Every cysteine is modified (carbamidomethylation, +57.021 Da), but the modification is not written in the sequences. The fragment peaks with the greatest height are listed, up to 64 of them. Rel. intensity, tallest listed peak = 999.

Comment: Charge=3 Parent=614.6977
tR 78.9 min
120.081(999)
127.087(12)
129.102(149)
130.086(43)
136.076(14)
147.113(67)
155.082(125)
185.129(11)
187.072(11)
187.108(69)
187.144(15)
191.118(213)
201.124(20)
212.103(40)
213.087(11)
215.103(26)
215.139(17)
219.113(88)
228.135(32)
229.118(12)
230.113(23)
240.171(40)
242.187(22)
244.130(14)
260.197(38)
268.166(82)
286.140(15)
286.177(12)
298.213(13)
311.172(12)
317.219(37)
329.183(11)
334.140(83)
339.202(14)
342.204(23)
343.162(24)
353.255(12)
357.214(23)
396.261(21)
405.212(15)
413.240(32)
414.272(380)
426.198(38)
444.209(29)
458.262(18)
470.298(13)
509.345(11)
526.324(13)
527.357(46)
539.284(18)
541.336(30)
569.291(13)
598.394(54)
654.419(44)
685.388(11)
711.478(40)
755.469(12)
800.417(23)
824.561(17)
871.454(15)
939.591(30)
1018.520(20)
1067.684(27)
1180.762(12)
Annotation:
120.081  imm(F)
414.272  y4
191.118  a2
129.102  y1-H2O
155.082  int. PG
219.113  b2
334.140  b3
268.166  int. LPG
187.108  int. DV-CO
147.113  y1
598.394  y6
527.357  y5
130.086  y1-NH3
212.103  int. QT-H2O
711.478  y7
260.197  y2
317.219  y3
413.240  int. DILA
228.135  int. VQ
939.591  y9
444.209  int. DVQT
1067.684  y10
215.103  int. DV
343.162  int. DVQ
357.214  int. LKD
342.204  int. DIL
230.113  int. QT
242.187  y2-H2O
396.261  y4-H2O
201.124  int. DI-CO
1018.520  b9
458.262  int. TLKD
824.561  y8
215.139  int. TL
187.144  int. TL-CO
286.140  int. ADV
339.202  int. ALPG
244.130  int. KD
470.298  y9++
298.213  int. ILA
127.087  int. PG-CO
311.172  int. VQT-H2O
229.118  int. DI
1180.762  y11
185.129  int. LA
329.183  int. VQT
187.072  int. AD
Likeliest peptide: FADVQTLKDILALPGIK, probability 99%
Formula: C86H144N20O24
Calculated monoisotopic mass: 1841.0662 Da
Mass error: +2.7 ppm
Intensity explained: 90%
Backbone bonds with an ion: 13 of 16
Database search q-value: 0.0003
Source protein: Ankyrin repeat protein (TDE_2693, Q73J83)
Protein positions: 887-903
Protein's organism: Treponema denticola
Stretches of unproven order: F1-A2, V4-T6

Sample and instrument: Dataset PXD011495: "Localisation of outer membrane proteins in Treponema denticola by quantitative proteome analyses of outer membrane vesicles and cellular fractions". Origin (species): Treponema denticola ATCC 35405. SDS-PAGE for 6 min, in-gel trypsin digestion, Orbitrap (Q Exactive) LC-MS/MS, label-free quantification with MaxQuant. Experimental condition: strain: ATCC 35405. Peptides were generated by digestion with trypsin. Acquisition: HCD on Q Exactive.